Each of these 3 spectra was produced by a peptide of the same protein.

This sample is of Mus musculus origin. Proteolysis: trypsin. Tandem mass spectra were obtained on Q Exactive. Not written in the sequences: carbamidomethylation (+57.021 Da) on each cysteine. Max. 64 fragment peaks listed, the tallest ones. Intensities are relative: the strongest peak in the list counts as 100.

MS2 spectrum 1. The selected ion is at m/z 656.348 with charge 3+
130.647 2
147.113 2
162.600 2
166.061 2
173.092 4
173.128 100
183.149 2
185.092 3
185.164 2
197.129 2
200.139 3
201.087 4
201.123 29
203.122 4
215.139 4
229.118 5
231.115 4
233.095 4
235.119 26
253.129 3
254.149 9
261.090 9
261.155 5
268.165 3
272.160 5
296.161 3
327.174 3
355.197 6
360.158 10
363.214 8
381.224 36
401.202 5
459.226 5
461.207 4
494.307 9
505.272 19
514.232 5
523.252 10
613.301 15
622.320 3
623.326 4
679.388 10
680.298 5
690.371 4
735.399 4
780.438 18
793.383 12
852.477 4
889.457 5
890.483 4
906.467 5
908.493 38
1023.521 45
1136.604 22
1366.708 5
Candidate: SIATVEMVIDGATGQLPHK
Reliability: high, 99%
Peak labels:
- 147.113: y1
- 381.224: y3
- 494.307: y4
- 679.388: y6
- 780.438: y7
- 908.493: y9
- 1023.521: y10
- 1136.604: y11
- 1366.708: y13
- 201.123: b2
- 272.160: b3
- 363.214: y3-H2O
- 890.483: y9-H2O
- 254.149: b3-H2O
- 355.197: b4-H2O
- 173.128: a2
- 173.092: int. AT
- 203.122: int. MV-CO
- 229.118: int. VE
- 231.115: int. MV
- 233.095: int. EM-CO
- 235.119: int. PH
- 261.090: int. EM
- 360.158: int. VEM
- 401.202: int. ATVE
- 459.226: int. VEMV
- 461.207: int. TVEM

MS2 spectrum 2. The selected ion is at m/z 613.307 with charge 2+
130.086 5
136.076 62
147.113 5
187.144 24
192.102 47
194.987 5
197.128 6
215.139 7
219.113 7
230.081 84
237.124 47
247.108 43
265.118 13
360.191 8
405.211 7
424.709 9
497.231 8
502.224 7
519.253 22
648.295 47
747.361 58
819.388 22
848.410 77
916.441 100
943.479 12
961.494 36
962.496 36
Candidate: YTLTVENNSGK
Reliability: high, 99%
Peak labels:
- 147.113: y1
- 405.211: y4
- 519.253: y5
- 648.295: y6
- 747.361: y7
- 848.410: y8
- 424.709: y8(2+)
- 961.494: y9
- 265.118: b2
- 130.086: y1-NH3
- 502.224: y5-NH3
- 943.479: y9-H2O
- 247.108: b2-H2O
- 360.191: b3-H2O
- 237.124: a2
- 187.144: int. TL-CO
- 197.128: int. TL-H2O
- 215.139: int. TL
- 136.076: imm. Y
- 962.496: y9 isotope

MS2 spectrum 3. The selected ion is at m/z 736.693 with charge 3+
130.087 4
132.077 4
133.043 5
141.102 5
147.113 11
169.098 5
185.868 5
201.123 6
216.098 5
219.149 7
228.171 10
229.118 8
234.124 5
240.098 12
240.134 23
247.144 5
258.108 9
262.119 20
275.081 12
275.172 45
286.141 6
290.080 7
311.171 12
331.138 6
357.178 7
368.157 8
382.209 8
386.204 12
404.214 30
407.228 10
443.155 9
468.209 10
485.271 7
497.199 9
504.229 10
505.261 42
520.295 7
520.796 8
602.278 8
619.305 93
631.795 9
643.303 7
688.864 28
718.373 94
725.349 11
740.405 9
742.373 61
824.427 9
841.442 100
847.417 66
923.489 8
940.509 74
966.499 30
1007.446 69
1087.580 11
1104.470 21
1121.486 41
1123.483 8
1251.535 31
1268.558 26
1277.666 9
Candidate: VKEQQEVVFNCEVNTEGAK
Reliability: high, 99%
Peak labels:
- 147.113: y1
- 275.172: y3
- 404.214: y4
- 505.261: y5
- 619.305: y6
- 718.373: y7
- 847.417: y8
- 1007.446: y9
- 504.229: y9(2+)
- 1121.486: y10
- 1268.558: y11
- 228.171: b2
- 485.271: b4
- 742.373: b6
- 841.442: b7
- 940.509: b8
- 1087.580: b9
- 130.087: y1-NH3
- 201.123: y2-NH3
- 386.204: y4-H2O
- 602.278: y6-NH3
- 1104.470: y10-NH3
- 1251.535: y11-NH3
- 725.349: b6-NH3
- 923.489: b8-NH3
- 216.098: int. NT
- 219.149: int. VF-CO
- 229.118: int. EV
- 234.124: int. FN-CO
- 240.098: int. EQ-H2O
- 247.144: int. VF
- 258.108: int. EQ
- 262.119: int. FN
- 275.081: int. NC
- 290.080: int. CE
- 357.178: int. QEV
- 133.043: imm. C(cam)

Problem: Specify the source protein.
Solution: Titin (Ttn, A2ASS6).